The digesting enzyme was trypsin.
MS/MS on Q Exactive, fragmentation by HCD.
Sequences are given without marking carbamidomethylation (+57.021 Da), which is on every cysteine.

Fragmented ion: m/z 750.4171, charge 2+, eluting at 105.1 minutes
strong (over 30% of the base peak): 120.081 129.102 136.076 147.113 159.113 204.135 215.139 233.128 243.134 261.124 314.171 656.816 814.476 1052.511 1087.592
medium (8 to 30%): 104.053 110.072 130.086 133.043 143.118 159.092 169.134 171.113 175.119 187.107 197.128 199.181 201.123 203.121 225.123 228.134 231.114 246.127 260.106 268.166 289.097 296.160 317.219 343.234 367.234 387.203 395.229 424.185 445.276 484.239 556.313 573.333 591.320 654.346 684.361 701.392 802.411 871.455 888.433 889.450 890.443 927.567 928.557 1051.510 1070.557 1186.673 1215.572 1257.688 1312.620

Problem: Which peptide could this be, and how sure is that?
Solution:
1) ELAVCLLQQQLGK 99%

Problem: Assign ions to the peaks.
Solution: 129.10 (y1-H2O) | 130.09 (y1-NH3) | 133.04 (C(cam) immonium) | 147.11 (y1) | 187.11 (y2-NH3) | 204.14 (y2) | 215.14 (a2) | 225.12 (b2-H2O) | 243.13 (b2) | 296.16 (b3-H2O) | 314.17 (b3) | 317.22 (y3) | 387.20 (int CLL) | 395.23 (b4-H2O) | 445.28 (y4) | 556.31 (y5-NH3) | 573.33 (y5) | 684.36 (y6-NH3) | 701.39 (y6) | 814.48 (y7) | 927.57 (y8) | 1070.56 (y9-NH3) | 1087.59 (y9) | 1186.67 (y10) | 1257.69 (y11)

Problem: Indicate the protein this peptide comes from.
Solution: endopeptidase La (NEMVEDRAFT_v1g136650, A7SXE9), residues 252 to 264.